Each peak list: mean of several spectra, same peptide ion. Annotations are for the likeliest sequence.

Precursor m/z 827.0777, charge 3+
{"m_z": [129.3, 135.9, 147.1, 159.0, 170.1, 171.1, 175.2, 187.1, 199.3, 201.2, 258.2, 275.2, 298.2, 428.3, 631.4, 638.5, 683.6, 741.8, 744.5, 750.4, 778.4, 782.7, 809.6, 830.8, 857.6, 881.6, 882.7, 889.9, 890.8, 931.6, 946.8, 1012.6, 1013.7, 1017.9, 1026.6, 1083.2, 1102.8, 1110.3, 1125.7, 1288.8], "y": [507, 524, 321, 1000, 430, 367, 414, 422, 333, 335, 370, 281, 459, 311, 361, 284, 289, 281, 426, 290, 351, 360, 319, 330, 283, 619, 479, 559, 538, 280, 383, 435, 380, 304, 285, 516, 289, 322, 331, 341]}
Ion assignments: 175.2: y1, 631.4: y6, 744.5: y7, 881.6: y8, 1012.6: y9, 1125.7: y10, 1288.8: y11, 782.7: y13^2, 889.9: y15^2, 946.8: y16^2, 1083.2: y19^2, 298.2: b2-NH3, 159.0: Imm-W
Peptide matches:
1. WQSGEITNFQYLMHLNTLAGR | 99%
Mods: none
Matched intensity: 39%
Cleavages seen: 11 of 20

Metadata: Species: Zea mays. Dissociation method: HCD. The fragment scans are low resolution (about ±0.5 m/z).